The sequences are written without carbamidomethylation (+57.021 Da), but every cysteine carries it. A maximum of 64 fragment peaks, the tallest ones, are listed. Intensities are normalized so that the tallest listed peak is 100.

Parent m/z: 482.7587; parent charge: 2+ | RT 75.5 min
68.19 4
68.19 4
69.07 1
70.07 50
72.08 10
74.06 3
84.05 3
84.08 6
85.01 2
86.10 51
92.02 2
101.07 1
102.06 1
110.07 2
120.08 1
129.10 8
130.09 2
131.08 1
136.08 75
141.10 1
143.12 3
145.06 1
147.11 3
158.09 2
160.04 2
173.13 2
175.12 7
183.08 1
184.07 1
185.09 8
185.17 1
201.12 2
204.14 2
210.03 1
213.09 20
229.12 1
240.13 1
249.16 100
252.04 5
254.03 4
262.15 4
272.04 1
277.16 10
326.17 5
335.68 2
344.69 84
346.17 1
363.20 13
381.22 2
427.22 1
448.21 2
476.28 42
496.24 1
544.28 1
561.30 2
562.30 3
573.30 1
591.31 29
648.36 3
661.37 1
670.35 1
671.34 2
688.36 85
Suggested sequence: YIPDITSR [confident]
Molecular formula: C43H69N11O14; Calculated mass: 963.5025 Da; Backbone bonds with an ion: 6 of 7; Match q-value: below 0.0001
Fragment assignments: 70.07 is imm. P; 74.06 is imm. T; 86.10 is imm. L/I; 136.08 is imm. Y; 158.09 is y1-NH3; 175.12 is y1; 185.09 is internal PD-CO; 201.12 is internal DI-CO; 213.09 is internal PD; 229.12 is internal DI; 249.16 is a2; 262.15 is y2; 277.16 is b2; 326.17 is internal IPD; 335.68 is y6-H2O 2+; 344.69 is y6 2+; 346.17 is y3-NH3; 363.20 is y3; 427.22 is internal PDIT; 476.28 is y4; 573.30 is y5-H2O; 591.31 is y5; 670.35 is y6-H2O; 671.34 is y6-NH3; 688.36 is y6

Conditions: The sample material stems from Staphylococcus aureus. Sample details: material: cytoplasmic proteins; method: label-free nanoLC-MS/MS. Protease used: trypsin.